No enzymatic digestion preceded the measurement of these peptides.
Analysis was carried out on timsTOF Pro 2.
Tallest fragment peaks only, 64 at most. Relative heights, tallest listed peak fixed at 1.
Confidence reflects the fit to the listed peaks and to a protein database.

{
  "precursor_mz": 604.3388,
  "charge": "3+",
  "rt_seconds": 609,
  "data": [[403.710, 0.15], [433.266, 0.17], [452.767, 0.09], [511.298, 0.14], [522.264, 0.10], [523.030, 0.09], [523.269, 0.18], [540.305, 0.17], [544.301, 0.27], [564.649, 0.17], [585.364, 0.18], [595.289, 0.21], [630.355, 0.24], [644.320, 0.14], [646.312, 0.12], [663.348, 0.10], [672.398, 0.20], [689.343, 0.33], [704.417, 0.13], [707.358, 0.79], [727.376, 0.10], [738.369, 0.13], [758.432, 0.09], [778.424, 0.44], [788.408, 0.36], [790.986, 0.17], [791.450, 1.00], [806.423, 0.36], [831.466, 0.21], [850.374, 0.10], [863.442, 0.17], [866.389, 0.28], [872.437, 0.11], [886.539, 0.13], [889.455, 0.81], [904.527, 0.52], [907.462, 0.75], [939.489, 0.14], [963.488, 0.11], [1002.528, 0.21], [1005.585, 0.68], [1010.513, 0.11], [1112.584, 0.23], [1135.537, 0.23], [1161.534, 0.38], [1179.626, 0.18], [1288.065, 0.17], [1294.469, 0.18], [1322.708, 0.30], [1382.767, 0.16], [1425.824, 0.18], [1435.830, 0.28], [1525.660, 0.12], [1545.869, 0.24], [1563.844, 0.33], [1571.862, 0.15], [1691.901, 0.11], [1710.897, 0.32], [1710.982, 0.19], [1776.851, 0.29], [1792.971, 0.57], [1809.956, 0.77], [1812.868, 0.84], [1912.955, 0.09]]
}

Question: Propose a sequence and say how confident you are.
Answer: THRQPSVTISSKIQKT (99%)

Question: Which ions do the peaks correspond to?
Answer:
- 403.710: b7++
- 452.767: y8++
- 523.269: b4
- 544.301: y10-NH3++
- 689.343: b6-H2O
- 704.417: y6
- 707.358: b6
- 778.424: y14-NH3++
- 788.408: b7-H2O
- 791.450: y7
- 806.423: b7
- 886.539: y8-H2O
- 889.455: b8-H2O
- 904.527: y8
- 907.462: b8
- 1002.528: b9-H2O
- 1005.585: y9
- 1322.708: b12
- 1435.830: b13
- 1545.869: b14-H2O
- 1563.844: b14
- 1691.901: b15

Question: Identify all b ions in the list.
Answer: b4, b6, b7, b8, b12, b13, b14 and b15.